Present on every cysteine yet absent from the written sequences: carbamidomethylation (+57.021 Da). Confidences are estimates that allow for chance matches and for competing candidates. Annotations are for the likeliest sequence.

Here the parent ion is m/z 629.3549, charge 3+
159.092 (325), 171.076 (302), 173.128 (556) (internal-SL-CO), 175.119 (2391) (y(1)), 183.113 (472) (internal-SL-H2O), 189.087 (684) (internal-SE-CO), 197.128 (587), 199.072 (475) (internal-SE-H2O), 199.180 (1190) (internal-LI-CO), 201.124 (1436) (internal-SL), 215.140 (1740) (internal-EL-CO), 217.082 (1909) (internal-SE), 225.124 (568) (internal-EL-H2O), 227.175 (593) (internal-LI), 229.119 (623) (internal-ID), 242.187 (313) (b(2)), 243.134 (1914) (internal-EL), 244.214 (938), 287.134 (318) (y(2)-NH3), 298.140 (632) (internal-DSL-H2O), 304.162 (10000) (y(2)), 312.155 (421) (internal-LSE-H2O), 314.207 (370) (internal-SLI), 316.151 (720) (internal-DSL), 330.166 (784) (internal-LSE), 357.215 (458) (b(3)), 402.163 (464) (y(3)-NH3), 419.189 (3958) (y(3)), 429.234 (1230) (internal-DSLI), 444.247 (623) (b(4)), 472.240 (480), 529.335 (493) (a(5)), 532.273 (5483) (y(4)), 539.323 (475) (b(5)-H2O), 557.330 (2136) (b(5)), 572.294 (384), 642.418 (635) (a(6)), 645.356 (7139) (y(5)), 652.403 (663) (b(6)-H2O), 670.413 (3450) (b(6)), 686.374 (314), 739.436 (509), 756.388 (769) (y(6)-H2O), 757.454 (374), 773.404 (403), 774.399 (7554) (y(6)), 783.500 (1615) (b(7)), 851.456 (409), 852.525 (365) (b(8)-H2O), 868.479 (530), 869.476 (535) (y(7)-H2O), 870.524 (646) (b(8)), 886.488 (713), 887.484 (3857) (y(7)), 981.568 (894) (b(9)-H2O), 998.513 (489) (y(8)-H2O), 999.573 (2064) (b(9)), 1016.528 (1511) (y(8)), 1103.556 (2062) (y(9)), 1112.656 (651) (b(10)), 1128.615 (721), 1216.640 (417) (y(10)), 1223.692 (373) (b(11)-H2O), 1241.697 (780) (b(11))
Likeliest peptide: IKDSLILSELELIDER, probability 0.99
PTMs: none
Formula: C83H144N20O29
Calculated mass: 1885.0408 Da
Backbone bonds with an ion: 14 of 15
Protein: Malate dehydrogenase (EHI_067860, A0A8U0WPL4)
Residues: 310-325
Taxon: Entamoeba histolytica
Measured neutral mass: 1885.043 Da

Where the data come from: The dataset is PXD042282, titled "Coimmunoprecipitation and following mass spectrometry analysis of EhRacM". Organism: Entamoeba histolytica HM-1:IMSS. The sample: strain: HM-1:IMSS; material: trophozoites; genotype: HA-EhRacM overexpression; treatment: DSP crosslinking; medium: BIS medium; extract: anti-HA co-immunoprecipitation eluate. Protein cleavage by trypsin. The measurements were made on Orbitrap Fusion Lumos.